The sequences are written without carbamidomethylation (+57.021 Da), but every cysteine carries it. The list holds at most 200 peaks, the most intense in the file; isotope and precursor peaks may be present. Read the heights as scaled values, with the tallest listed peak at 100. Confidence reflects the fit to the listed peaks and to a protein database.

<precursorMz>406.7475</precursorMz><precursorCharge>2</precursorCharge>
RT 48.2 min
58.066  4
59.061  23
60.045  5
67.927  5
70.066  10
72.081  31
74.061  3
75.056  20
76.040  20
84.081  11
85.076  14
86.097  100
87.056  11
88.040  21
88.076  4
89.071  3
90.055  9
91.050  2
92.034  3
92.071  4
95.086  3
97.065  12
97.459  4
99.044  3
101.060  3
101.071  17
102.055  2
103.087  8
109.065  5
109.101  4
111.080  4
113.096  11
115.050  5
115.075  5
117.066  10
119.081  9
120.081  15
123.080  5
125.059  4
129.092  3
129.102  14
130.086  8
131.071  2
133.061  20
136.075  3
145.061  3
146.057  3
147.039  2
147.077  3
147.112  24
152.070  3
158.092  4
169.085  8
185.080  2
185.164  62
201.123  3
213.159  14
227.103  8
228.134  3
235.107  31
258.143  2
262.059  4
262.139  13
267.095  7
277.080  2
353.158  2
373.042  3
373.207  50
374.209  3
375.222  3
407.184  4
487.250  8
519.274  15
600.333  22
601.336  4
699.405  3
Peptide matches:
1. LVLNPEK (confidence 99%)
Modifications: none; Formula: C37H65N9O11; Theoretical neutral mass: 811.4804 Da; Error: +0.1 ppm; Cleavages seen: 5 of 6; Protein: Uncharacterized protein (CHLRE_08g378601v5, A0A2K3DHV9); Protein positions: 48-54; Species: Chlamydomonas reinhardtii; Precursor neutral mass: 811.480 Da; Residues the ladder does not order: P5-E6
Fragment assignments: P immonium = 70.066, V immonium = 72.081, K-NH3 immonium = 84.081, L/I immonium = 86.097, N immonium = 87.056, E immonium = 102.055, y1-H2O = 129.102, y1-NH3 = 130.086, y1 = 147.112, a2 = 185.164, b2 = 213.159, internal PE = 227.103, internal LN = 228.134, y2-H2O = 258.143, y3 = 373.207, y3 isotope = 374.209, y4 = 487.250, y5 = 600.333, y5 isotope = 601.336, y6 = 699.405

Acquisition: This one is from Chlamydomonas reinhardtii. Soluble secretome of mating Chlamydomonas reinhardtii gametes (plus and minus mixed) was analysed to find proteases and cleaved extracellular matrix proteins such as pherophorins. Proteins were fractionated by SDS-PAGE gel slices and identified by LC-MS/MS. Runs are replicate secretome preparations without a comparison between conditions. Sample details: material: soluble secretome of mating gametes; extract: SDS-PAGE gel slice, tryptic digest. The enzyme used for digestion was trypsin. Note that the instrument was Orbitrap Fusion.